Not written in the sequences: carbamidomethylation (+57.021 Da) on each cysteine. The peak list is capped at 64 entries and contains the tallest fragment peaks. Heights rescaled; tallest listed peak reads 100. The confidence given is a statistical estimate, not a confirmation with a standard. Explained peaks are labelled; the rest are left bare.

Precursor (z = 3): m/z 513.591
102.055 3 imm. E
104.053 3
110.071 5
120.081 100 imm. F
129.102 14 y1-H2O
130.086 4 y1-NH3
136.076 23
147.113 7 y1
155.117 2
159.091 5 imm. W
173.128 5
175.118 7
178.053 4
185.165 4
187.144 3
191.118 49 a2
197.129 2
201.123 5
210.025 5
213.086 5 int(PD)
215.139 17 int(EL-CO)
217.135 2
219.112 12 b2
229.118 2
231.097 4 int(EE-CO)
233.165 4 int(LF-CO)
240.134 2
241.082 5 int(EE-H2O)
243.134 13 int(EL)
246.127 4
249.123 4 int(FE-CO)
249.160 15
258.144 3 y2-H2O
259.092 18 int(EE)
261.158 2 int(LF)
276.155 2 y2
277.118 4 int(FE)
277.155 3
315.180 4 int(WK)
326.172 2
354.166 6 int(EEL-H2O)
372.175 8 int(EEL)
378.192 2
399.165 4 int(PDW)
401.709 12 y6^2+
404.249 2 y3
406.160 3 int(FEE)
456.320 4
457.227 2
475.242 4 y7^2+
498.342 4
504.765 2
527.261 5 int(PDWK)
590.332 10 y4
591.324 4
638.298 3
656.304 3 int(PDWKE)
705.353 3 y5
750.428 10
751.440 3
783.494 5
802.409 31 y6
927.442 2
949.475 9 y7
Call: AFEELFPDWKEK
Certainty: 0.99
Other possibilities: none
Formula: C74H103N15O21
Monoisotopic mass: 1537.7453 Da
Share of listed intensity explained: 73%
Bonds covered: 8 of 11
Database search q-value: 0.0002
Protein match: Electron transfer flavoprotein-ubiquinone oxidoreductase (ETFDH, U5Q9M7)
Location: 123-134
Measured neutral mass: 1537.751 Da

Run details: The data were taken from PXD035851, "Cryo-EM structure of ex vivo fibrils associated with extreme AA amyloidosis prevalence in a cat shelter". Taxonomy: Felis catus. AA amyloid fibrils were extracted post-mortem from the kidney of a domestic short hair cat that died of renal failure in a shelter with high AA amyloidosis prevalence. The fibril extract was analysed by cryo-EM for structure and by LC-MS/MS to identify the fibril protein (serum amyloid A). There is a single proteomics run and no comparison groups. Proteolysis: trypsin. Acquisition details: instrument Q Exactive, fragmentation HCD.